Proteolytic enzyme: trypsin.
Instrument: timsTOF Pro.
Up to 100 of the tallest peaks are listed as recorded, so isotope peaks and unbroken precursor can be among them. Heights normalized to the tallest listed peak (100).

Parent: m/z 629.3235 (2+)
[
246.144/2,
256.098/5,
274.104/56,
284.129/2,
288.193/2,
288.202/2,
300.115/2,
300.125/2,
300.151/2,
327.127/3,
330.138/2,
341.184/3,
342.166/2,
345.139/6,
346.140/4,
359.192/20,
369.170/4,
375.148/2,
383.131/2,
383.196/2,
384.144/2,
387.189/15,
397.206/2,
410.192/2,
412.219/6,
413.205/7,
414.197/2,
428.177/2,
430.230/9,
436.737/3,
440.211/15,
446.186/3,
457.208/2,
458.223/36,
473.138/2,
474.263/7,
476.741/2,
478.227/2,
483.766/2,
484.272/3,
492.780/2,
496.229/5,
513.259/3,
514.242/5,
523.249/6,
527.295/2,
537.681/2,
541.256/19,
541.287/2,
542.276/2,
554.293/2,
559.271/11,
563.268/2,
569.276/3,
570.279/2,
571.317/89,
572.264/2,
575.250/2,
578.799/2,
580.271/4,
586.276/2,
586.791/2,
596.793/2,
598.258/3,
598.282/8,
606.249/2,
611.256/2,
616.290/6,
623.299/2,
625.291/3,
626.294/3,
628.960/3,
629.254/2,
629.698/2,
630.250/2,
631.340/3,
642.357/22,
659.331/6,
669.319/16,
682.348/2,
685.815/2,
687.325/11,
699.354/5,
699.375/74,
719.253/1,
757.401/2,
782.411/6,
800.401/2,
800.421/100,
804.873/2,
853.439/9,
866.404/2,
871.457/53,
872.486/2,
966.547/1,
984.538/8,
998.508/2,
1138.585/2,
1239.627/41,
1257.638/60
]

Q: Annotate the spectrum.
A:
288.20  y2
474.26  y4
571.32  y5
642.36  y6
699.38  y7
800.42  y8
871.46  y9
984.54  y10
492.78  y10^2+
578.80  y12^2+
274.10  b3
387.19  b4
458.22  b5
559.27  b6
616.29  b7
687.33  b8
554.29  y5-NH3
682.35  y7-NH3
341.18  y7-H2O^2+
782.41  y8-H2O
853.44  y9-H2O
966.55  y10-H2O
483.77  y10-H2O^2+
541.29  y11-H2O^2+
1138.59  y12-H2O
369.17  b4-H2O
440.21  b5-H2O
541.26  b6-H2O
598.28  b7-H2O
669.32  b8-H2O
359.19  a4
430.23  a5
659.33  a8
1257.64  prec
300.15  internal-DLA
397.21  internal-PGEI

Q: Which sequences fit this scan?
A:
1. TGDLATGAPGEIR (99%)

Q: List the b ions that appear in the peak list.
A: b3, b4, b5, b6, b7 and b8.

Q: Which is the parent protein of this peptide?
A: 3-isopropylmalate dehydrogenase (leuB, B2UQ84), residues 343 to 355.

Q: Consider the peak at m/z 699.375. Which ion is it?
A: For m/z 699.375, the assignment is y7: the last 7 residues (GAPGEIR), charge 1+.